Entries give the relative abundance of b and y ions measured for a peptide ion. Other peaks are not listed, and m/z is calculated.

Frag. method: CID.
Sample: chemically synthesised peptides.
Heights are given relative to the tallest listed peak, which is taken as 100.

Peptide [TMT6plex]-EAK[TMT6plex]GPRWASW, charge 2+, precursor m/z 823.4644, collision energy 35
BEGIN PEAKS
292.129 2 [y2+]
359.213 19 [b1+]
430.250 6 [b2+]
471.295 2 [b5++]
549.246 46 [y4+]
608.843 9 [y8++]
642.385 11 [b7++]
644.362 100 [y9++]
677.903 42 [b8++]
705.347 5 [y5+]
721.419 66 [b9++]
787.508 31 [b3+]
802.399 38 [y6+]
844.529 12 [b4+]
859.421 27 [y7+]
941.582 3 [b5+]
1097.683 3 [b6+]
1216.679 6 [y8+]
1287.716 19 [y9+]
END PEAKS

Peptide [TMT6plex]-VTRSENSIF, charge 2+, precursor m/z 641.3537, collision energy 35
BEGIN PEAKS
279.170 3 [y2+]
329.239 6 [b1+]
337.213 2 [b4++]
401.735 16 [b5++]
430.286 9 [b2+]
458.756 14 [b6++]
480.245 10 [y4+]
502.272 99 [b7++]
558.814 100 [b8++]
586.387 3 [b3+]
609.288 5 [y5+]
802.462 3 [b5+]
852.421 4 [y7+]
916.505 4 [b6+]
953.469 13 [y8+]
1003.537 12 [b7+]
1116.621 5 [b8+]
END PEAKS

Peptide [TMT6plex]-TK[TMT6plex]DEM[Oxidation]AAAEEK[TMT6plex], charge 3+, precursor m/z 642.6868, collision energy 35
BEGIN PEAKS
331.218 1 [b1+]
344.742 8 [b2++]
353.203 8 [y4++]
376.276 23 [y1+]
388.721 3 [y5++]
402.255 100 [b3++]
424.240 1 [y6++]
466.776 34 [b4++]
505.318 31 [y2+]
540.294 22 [b5++]
562.279 8 [y8++]
575.813 41 [b6++]
611.331 72 [b7++]
619.792 13 [y9++]
634.361 36 [y3+]
646.850 3 [b8++]
688.476 2 [b2+]
705.398 39 [y4+]
711.371 23 [b9++]
775.892 14 [b10++]
776.435 31 [y5+]
798.421 4 [y10++]
803.503 4 [b3+]
847.472 18 [y6+]
932.545 2 [b4+]
994.508 6 [y7+]
1123.550 17 [y8+]
1150.618 1 [b6+]
1221.655 2 [b7+]
1238.577 1 [y9+]
END PEAKS